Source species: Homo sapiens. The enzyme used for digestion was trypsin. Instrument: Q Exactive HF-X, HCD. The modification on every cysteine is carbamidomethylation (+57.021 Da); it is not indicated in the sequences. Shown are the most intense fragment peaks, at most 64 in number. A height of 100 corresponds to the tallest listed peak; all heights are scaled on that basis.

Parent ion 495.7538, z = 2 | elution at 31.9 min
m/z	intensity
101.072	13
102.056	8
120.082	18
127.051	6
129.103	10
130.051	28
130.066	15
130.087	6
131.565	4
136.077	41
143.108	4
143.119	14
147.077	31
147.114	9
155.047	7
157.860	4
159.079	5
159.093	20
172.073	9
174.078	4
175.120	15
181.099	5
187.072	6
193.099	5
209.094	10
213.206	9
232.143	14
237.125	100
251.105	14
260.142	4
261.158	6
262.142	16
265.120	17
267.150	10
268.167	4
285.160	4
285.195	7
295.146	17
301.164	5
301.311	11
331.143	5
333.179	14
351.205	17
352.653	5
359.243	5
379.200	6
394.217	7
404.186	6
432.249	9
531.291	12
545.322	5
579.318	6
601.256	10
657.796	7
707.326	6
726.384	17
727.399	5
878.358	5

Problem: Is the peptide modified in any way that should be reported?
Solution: Yes, modified as follows: deamidation on N7.

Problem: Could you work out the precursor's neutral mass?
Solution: M = (m/z − 1.00728) × 2 = 989.493 Da.

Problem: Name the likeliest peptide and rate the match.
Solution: TYFFVAN[+0.9840]K (98%)

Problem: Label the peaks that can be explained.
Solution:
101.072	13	unknown
102.056	8	unknown
120.082	18	immonium F
127.051	6	unknown
129.103	10	y1-H2O
130.051	28	unknown
130.066	15	unknown
130.087	6	y1-NH3
131.565	4	unknown
136.077	41	immonium Y
143.108	4	unknown
143.119	14	unknown
147.077	31	unknown
147.114	9	y1
155.047	7	unknown
157.860	4	unknown
159.079	5	unknown
159.093	20	unknown
172.073	9	unknown
174.078	4	unknown
175.120	15	unknown
181.099	5	unknown
187.072	6	unknown
193.099	5	unknown
209.094	10	unknown
213.206	9	unknown
232.143	14	unknown
237.125	100	a2
251.105	14	unknown
260.142	4	unknown
261.158	6	unknown
262.142	16	y2
265.120	17	b2
267.150	10	unknown
268.167	4	unknown
285.160	4	unknown
285.195	7	unknown
295.146	17	unknown
301.164	5	unknown
301.311	11	unknown
331.143	5	unknown
333.179	14	y3
351.205	17	unknown
352.653	5	unknown
359.243	5	unknown
379.200	6	unknown
394.217	7	int. FFV
404.186	6	unknown
432.249	9	y4
531.291	12	unknown
545.322	5	unknown
579.318	6	y5
601.256	10	unknown
657.796	7	unknown
707.326	6	unknown
726.384	17	y6
727.399	5	unknown
878.358	5	unknown

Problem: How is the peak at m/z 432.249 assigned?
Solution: Assignment for m/z 432.249: y4, i.e. the last 4 residues (VANK), charge 1+.